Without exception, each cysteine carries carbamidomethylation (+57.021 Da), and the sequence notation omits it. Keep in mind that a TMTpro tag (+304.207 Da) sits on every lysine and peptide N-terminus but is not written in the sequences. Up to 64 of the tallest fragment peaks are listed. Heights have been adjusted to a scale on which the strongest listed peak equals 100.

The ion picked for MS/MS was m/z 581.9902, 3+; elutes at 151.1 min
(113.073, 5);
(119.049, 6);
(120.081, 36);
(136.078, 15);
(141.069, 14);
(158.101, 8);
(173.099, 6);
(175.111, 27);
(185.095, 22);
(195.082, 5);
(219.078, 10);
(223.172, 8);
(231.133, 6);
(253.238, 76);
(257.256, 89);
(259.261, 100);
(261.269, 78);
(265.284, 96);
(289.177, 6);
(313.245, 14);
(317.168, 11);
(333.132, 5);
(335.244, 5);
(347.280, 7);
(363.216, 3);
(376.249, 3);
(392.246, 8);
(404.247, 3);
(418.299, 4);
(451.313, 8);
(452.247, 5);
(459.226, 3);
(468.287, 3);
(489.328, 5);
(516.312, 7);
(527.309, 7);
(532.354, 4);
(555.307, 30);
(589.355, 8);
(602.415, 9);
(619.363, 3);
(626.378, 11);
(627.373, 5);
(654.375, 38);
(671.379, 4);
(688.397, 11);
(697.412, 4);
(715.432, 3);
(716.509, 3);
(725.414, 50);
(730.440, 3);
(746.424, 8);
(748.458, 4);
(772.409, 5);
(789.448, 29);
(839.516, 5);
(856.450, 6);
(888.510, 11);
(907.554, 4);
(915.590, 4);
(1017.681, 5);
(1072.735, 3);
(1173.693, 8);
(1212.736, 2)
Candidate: SYVAMVTTALIDR [0.99]
Modified residues: only the fixed ones
Molecular formula: C71[13C]7H131N17[15N]2O23S
Bond coverage: 8 of 12
From protein: CLIP-associating protein 2 isoform X12 (Clasp2, A0A9J7GUV6)
Species: Cricetulus griseus
Assigned peaks:
y4	516.312
y6	688.397
y7	789.448
y8	888.510
b1	392.246
b2	555.307
b3	654.375
b4	725.414
b5	856.450
y7-NH3	772.409
a2	527.309
a3	626.378

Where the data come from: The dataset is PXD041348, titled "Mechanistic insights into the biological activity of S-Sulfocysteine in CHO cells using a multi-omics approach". Taxonomy: Cricetulus griseus. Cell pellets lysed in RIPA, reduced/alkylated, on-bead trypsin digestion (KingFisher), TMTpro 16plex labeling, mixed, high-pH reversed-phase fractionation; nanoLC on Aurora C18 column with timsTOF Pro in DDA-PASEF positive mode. Sample details: run type: fraction series; strain: CHO-K1 GS; material: cells; extract: tryptic peptides, high pH reversed-phase fraction; fraction: fraction 4. For digestion, trypsin was used. The experiment used timsTOF Pro as its mass spectrometer.